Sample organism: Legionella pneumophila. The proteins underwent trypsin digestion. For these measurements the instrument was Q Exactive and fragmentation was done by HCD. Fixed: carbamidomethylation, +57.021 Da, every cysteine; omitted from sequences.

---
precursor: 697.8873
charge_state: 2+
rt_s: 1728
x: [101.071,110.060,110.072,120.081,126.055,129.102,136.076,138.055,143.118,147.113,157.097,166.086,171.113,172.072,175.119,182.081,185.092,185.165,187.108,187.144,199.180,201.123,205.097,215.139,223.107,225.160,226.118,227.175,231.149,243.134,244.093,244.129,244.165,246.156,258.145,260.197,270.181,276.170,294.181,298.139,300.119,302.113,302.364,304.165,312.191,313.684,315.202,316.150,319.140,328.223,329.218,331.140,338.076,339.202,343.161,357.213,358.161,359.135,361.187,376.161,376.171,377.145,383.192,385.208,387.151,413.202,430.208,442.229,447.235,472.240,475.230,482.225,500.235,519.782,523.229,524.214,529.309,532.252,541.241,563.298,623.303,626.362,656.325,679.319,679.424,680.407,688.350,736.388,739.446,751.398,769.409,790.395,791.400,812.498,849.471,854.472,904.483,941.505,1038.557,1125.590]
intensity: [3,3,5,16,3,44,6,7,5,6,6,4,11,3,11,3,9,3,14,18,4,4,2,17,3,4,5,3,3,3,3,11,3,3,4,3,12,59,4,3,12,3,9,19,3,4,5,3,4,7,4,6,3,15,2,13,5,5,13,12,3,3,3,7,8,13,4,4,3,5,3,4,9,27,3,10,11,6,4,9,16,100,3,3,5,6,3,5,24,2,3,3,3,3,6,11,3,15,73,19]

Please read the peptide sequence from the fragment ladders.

Converting the precursor at m/z 697.8873 (2+) to neutral mass gives 1393.760 Da.

The y ladder begins at 19.018 (water plus a proton) and is read from the C-terminus:
y1 175.119: +156.101 = R
y2 246.156: +71.037 = A
y? 529.309: +283.153 = a stretch that the mass alone does not identify
y? 626.362: +97.053 = P
y? 739.446: +113.084 = L/I
y? 854.472: +115.026 = D
y? 941.505: +87.033 = S
y? 1038.557: +97.052 = P
y? 1125.590: +87.033 = S
Mass difference, last y ion to MH+: 269.18 = a gap, perhaps L/I + R

We read the b series from the N-terminus, starting from a proton (1.007):
b2 171.113: +170.106 = a gap, perhaps A + V, or G + L/I
b3 270.181: +99.068 = V
b4 357.213: +87.032 = S
b? 656.325: +299.112 = a stretch that the mass alone does not identify
b? 769.409: +113.084 = L/I

Putting the steps together: (170.106 Da)VSPSDLP(283.153 Da)AR. This is not a full sequence. L is written for L/I.

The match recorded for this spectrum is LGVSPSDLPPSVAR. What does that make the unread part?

170.106 Da is LG, whose residues add up to 170.106.
283.153 Da is PSV, whose residues add up to 283.153.
Its calculated mass is 1393.757 Da, and the precursor gives 1393.760.

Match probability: 99%
Interpreted peaks:
ion	m/z
y1 +R	175.119
y2 +A	246.156
y5 +PSV	529.309
y6 +P	626.362
y7 +L	739.446
y8 +D	854.472
y9 +S	941.505
y10 +P	1038.557
y10++	519.782
y11 +S	1125.590
y11++	563.298
b2 +LG	171.113
b3 +V	270.181
b4 +S	357.213
b7 +PSD	656.325
b8 +L	769.409
b4-H2O	339.202
b8-H2O	751.398
a2	143.118
a4	329.218
int. GVS-H2O	226.118
int. GVS	244.129
int. SVA	258.145
int. SDL-H2O	298.139
int. PSD	300.119
int. SDL	316.150
int. SPSD	387.151
int. PSDL	413.202